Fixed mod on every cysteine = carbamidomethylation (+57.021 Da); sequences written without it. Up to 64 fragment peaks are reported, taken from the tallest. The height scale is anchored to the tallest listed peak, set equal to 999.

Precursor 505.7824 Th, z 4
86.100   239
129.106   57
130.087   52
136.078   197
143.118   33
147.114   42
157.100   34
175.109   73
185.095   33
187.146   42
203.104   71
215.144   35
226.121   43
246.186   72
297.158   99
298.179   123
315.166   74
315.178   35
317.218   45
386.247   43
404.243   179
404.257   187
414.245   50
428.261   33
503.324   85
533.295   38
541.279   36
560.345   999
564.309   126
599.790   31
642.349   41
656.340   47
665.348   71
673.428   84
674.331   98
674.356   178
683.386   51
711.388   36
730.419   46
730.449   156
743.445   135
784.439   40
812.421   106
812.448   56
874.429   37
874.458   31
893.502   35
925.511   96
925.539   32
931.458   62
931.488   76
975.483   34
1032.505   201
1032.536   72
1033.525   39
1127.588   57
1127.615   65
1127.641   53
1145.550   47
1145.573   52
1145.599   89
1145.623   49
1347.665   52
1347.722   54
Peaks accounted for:
147.114  y1+
246.186  y2+
317.218  y3+
404.257  y4+
503.324  y5+
560.345  y6+
673.428  y7+
730.449  y8+
893.502  y9+
203.104  b2+
743.445  b7+
1127.615  b11+
564.309  b11++
1347.722  b13+
674.356  b13++
130.087  y1-NH3+
386.247  y4-H2O+
185.095  b2-H2O+
298.179  b3-H2O+
665.348  b13-H2O++
175.109  a2+
157.100  int GV
315.166  int GVSA
428.261  int TGLR
86.100  immonium L/I
136.078  immonium Y
Proposed peptide: TTLTGLRPGTEYGIGVSAVK
Chance of being right: 0.99
Elemental formula: C89H150N24O29
Precursor mass error: +0.2 ppm
Backbone bonds with an ion: 11 of 19
Protein: Tenascin (TNC, P24821)
Observed mass: 2019.100 Da

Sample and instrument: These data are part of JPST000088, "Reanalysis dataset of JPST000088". The sample was sourced from Homo sapiens. Digest: trypsin. Run on TripleTOF 5600.